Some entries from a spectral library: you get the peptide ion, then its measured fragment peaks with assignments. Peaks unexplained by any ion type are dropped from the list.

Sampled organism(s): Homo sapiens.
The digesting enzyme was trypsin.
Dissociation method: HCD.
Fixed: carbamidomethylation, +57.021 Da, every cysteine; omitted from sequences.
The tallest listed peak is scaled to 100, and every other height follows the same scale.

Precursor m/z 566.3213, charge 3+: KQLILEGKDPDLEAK
120.081: 18 = b(2)-H2O++ | 129.102: 100 = y(1)-H2O | 130.086: 18 = y(1)-NH3 | 147.112: 31 = y(1) | 186.123: 19 = internal GK | 201.123: 10 = y(2)-NH3 |
218.149: 61 = y(2) | 240.133: 13 = b(2)-NH3 | 242.149: 9 = internal QL | 329.181: 12 = y(3)-H2O | 347.191: 11 = y(3) | 355.231: 10 = internal QLI |
455.212: 10 = internal PDLE | 460.275: 21 = y(4) | 483.327: 12 = b(4) | 486.754: 11 = y(9)++ | 513.302: 12 = b(9)++ | 560.644: 15 = precursor-NH3+++ |
596.412: 12 = b(5) | 672.353: 71 = y(6) | 720.901: 11 = y(13)++ | 784.929: 9 = y(14)++ | 785.425: 10 = y(14)++ iso1 | 787.382: 21 = y(7) |
972.496: 15 = y(9)
Posterior probability: 99%

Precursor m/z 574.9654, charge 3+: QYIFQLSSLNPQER
120.081: 54 = immonium F | 136.076: 11 = immonium Y | 173.128: 47 = internal LS-CO | 175.119: 21 = y(1) | 183.112: 7 = internal LS-H2O | 201.122: 23 = internal LS |
265.139: 13 = y(4)++ | 276.134: 21 = internal FQ | 292.129: 6 = b(2) | 387.201: 6 = b(3)-H2O | 405.211: 17 = b(3) | 432.221: 13 = y(3) |
529.272: 100 = y(4) | 643.315: 52 = y(5) | 662.331: 18 = b(5)-H2O | 680.338: 15 = b(5) | 756.394: 17 = y(6) | 843.428: 33 = y(7) |
930.461: 32 = y(8)
Posterior probability: 99%

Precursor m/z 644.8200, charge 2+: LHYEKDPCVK
110.071: 34 = immonium H | 129.102: 30 = y(1)-H2O | 130.086: 12 = y(1)-NH3 | 136.075: 9 = immonium Y | 147.112: 20 = y(1) | 223.155: 19 = a(2) |
246.180: 10 = y(2) | 251.149: 97 = b(2) | 258.090: 14 = internal PC | 301.129: 9 = internal HY | 357.156: 8 = internal PCV | 414.212: 18 = b(3) |
503.263: 100 = y(4) | 522.232: 4 = b(8)++ | 536.234: 8 = internal YEKD | 543.256: 8 = b(4) | 588.276: 21 = y(9)++ | 746.383: 8 = y(6) |
768.365: 11 = b(6)-H2O | 786.376: 21 = b(6) | 875.428: 12 = y(7) | 1038.489: 39 = y(8)
Posterior probability: 99%

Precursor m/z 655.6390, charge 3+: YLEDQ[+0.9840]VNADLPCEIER
102.056: 13 = immonium E | 133.044: 20 = immonium C(cam) | 136.077: 54 = immonium Y | 175.120: 37 = y(1) | 183.150: 18 = internal LP-CO | 186.089: 14 = internal NA |
211.145: 12 = internal LP | 214.119: 12 = internal VN | 249.161: 25 = a(2) | 402.191: 68 = y(6)++ | 417.248: 10 = y(3) | 546.291: 17 = y(4) |
650.272: 13 = b(5) | 706.325: 33 = y(5) | 749.339: 11 = b(6) | 803.376: 100 = y(6)
Posterior probability: 98%

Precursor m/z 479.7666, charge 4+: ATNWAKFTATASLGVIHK
110.072: 33 = immonium H | 120.081: 39 = immonium F | 129.103: 51 = y(1)-H2O | 130.087: 10 = y(1)-NH3 | 145.098: 41 = a(2) | 147.113: 16 = y(1) |
155.082: 13 = b(2)-H2O | 159.092: 21 = immonium W | 173.093: 33 = b(2) | 173.129: 25 = internal SL-CO | 201.124: 14 = internal SL | 216.099: 12 = internal TN |
251.151: 29 = internal IH | 266.162: 43 = y(2)-H2O | 273.136: 24 = internal NW-CO | 284.173: 47 = y(2) | 301.131: 12 = internal NW | 379.246: 18 = y(3)-H2O |
397.257: 29 = y(3) | 407.242: 22 = internal GVIH | 496.326: 10 = y(4) | 553.348: 100 = y(5) | 666.434: 24 = y(6) | 753.465: 40 = y(7) |
824.503: 17 = y(8) | 925.548: 9 = y(9)
Posterior probability: 99%

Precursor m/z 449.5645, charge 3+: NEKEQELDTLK
102.055: 68 = immonium E | 129.102: 100 = y(1)-H2O | 130.086: 34 = y(1)-NH3 | 147.112: 71 = y(1) | 260.196: 23 = y(2) | 361.243: 43 = y(3) |
476.270: 99 = y(4) | 552.299: 14 = y(9)++ | 589.354: 53 = y(5) | 718.396: 19 = y(6)
Posterior probability: 99%